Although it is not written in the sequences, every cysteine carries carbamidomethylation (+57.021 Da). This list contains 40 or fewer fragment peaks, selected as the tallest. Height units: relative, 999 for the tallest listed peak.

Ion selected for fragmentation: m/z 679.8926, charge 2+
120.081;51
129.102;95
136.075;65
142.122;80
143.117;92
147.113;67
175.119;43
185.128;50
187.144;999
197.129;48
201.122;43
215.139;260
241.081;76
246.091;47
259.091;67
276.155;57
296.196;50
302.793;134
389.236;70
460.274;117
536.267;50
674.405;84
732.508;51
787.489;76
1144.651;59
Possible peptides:
#1 TIEEVLTLALEK (high)
Monoisotopic mass: 1357.7704 Da
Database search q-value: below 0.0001
Protein: Lon protease (lon, B4EU55)
Position in protein: 762-773
Measured neutral mass: 1357.771 Da
Fragment ions:
129.102  y1-H2O
147.113  y1
185.128  internal-LA
187.144  a2
197.129  b2-H2O
215.139  b2
241.081  internal-EE-H2O
259.091  internal-EE
276.155  y2
389.236  y3
460.274  y4
674.405  y6
787.489  y7
1144.651  y10

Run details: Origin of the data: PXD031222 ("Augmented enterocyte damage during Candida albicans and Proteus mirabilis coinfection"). Species listed for the study: Candida albicans and Proteus mirabilis HI4320. Sample details: strain: HI4320; medium: KBM cell culture medium; treatment: none (unconditioned medium); time: 5 h. Digestion protease: trypsin. Which instrument? Q Exactive HF.